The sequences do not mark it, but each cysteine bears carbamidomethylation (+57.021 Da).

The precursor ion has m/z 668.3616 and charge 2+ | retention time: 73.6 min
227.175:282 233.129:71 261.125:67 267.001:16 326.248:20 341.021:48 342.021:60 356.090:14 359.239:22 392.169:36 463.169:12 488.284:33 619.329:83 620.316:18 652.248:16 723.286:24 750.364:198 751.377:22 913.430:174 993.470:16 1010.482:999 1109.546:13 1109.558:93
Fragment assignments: 359.239: y3 +AIR, 488.284: y4 +E, 619.329: y5 +M, 750.364: y6 +M, 913.430: y7 +Y, 1010.482: y8 +P, 1109.546: y9 +V, 227.175: b2 +LL, 326.248: b3 +V, 993.470: y8-17, 233.129: internal PY-28, 261.125: internal PY, 463.169: internal MMEA, 652.248: internal PYMME, 723.286: internal PYMMEA
What it could be:
- LLVPYMMEAIR - 99%
Mods: none
Monoisotopic mass: 1334.7091 Da
Mass error: -0.3 ppm
Backbone bonds with an ion: 7 of 10
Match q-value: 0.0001
Precursor neutral mass: 1334.709 Da
Order taken from the database: A9-R11

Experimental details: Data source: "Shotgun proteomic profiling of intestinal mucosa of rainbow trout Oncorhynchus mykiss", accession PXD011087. The biological source of the sample is Oncorhynchus mykiss. The protease used was trypsin. Mass spectrometer used: TripleTOF 5600.